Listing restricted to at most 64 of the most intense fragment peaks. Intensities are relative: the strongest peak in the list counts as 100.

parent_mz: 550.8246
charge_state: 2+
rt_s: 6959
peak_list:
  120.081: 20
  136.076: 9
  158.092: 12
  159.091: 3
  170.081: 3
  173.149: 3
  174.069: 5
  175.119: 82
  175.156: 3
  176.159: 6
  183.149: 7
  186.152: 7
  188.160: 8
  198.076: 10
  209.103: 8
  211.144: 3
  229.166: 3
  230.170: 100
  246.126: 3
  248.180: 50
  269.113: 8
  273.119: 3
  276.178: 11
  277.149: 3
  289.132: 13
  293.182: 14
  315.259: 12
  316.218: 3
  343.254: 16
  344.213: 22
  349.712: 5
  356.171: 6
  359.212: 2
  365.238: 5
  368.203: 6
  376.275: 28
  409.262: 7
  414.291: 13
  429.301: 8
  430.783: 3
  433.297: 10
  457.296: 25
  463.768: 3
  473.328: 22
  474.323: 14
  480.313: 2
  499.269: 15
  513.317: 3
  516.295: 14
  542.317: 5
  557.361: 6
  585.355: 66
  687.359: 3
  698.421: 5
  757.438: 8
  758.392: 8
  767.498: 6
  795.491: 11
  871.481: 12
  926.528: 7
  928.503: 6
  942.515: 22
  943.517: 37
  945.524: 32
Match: (+229.16)-NLQPLMR (95%)
Monoisotopic mass: 1099.6375 Da
Mass error: -2.6 ppm
Observed mass: 1099.635 Da
Residues whose order the peaks leave open: P4-L5
Peaks accounted for: 175.119: y1; 516.295: y4; 757.438: y6; 344.213: b1; 457.296: b2; 585.355: b3; 795.491: b5; 926.528: b6; 158.092: y1-NH3; 289.132: y2-NH3; 499.269: y4-NH3; 316.218: a1; 429.301: a2; 557.361: a3; 767.498: a5; 542.317: precursor-NH3++; 230.170: cleaved tag

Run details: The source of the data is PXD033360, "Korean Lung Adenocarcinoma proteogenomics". The sample was sourced from Homo sapiens. Sample details: material: lung tissue; clinical group: never-smoker lung adenocarcinoma without EGFR or ALK alteration; extract: tryptic peptides, high-pH reversed-phase fraction, global proteome; fraction: 10. Proteolysis: trypsin. Acquired on Q Exactive with HCD.